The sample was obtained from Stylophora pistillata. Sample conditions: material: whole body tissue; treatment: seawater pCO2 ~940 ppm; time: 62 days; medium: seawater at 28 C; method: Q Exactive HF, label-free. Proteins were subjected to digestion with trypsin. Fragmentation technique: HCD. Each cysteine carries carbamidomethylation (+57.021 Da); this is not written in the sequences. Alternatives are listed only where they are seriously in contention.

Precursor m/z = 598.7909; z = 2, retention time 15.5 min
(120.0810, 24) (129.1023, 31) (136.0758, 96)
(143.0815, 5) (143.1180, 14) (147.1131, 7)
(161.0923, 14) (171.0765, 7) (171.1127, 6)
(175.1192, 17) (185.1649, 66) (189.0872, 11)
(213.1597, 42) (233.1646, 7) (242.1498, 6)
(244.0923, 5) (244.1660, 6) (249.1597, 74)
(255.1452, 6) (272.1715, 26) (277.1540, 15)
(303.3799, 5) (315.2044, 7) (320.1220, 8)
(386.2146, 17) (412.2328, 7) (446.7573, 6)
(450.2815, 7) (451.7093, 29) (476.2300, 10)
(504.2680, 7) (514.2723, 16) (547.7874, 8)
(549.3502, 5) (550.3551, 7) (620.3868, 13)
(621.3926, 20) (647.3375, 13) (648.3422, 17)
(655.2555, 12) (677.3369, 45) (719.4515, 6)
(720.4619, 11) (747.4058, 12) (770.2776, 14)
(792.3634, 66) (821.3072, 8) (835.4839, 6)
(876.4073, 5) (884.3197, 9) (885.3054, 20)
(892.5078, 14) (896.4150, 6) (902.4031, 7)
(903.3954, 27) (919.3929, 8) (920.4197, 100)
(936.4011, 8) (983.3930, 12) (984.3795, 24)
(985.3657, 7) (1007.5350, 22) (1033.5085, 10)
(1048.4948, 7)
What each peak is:
920.4197 → y7
136.0758 → immonium Y
249.1597 → a2
792.3634 → y6
677.3369 → y5
451.7093 → y7-H2O 2+
903.3954 → y7-NH3
272.1715 → y2
175.1192 → y1
386.2146 → y3
514.2723 → y4
277.1540 → b2
1033.5085 → y8
902.4031 → y7-H2O
255.1452 → y2-NH3
242.1498 → internal-LQ
244.0923 → internal-QD
Peptide: YLQDYQNPR (near certain, 99%)
PTMs: none
Explained intensity: 49%
Backbone bonds with an ion: 8 of 8
From protein: Synaptobrevin-like YKT6 (ykt6, A0A2B4RNJ2)
Location: 125-133
Organism: Stylophora pistillata
Residues the ladder does not order: none